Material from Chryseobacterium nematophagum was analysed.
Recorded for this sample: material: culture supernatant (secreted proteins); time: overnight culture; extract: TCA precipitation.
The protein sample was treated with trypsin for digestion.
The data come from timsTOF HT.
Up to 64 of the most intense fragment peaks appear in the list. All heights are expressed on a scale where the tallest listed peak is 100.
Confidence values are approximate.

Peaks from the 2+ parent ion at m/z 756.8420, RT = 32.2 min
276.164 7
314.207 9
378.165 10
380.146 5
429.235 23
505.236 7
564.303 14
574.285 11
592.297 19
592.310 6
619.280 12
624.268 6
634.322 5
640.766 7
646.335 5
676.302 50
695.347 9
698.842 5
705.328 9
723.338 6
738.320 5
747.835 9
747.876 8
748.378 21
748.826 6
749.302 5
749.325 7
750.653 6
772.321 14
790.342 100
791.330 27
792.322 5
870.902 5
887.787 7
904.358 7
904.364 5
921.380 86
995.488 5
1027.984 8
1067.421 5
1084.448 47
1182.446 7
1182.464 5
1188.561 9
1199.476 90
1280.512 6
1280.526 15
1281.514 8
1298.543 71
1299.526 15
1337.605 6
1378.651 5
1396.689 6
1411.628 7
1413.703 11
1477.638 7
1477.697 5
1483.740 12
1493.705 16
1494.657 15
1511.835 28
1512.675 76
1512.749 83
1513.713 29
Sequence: TLVDYMNGNNDTR (near certain, 99%)
Source protein: SusD/RagB family nutrient-binding outer membrane lipoprotein (D1632_16905, A0A3M7L8W0)
Species: Chryseobacterium nematophagum
Observed mass: 1511.669 Da
Explained peaks:
ion	m/z
y2	276.164
y4	505.236
y5	619.280
y6	676.302
y7	790.342
y8	921.380
y9	1084.448
y10	1199.476
y11	1298.543
y12	1411.628
b3	314.207
b4	429.235
b5	592.297
b6	723.338
y8-NH3	904.358
y9-NH3	1067.421
y10-NH3	1182.446
y11-H2O	1280.526
y11-NH3	1281.514
y11-H2O²⁺	640.766
b5-H2O	574.285
b6-H2O	705.328
a5	564.303
a6	695.347
precursor-H2O²⁺	747.835
precursor	1512.675
internal VDY	378.165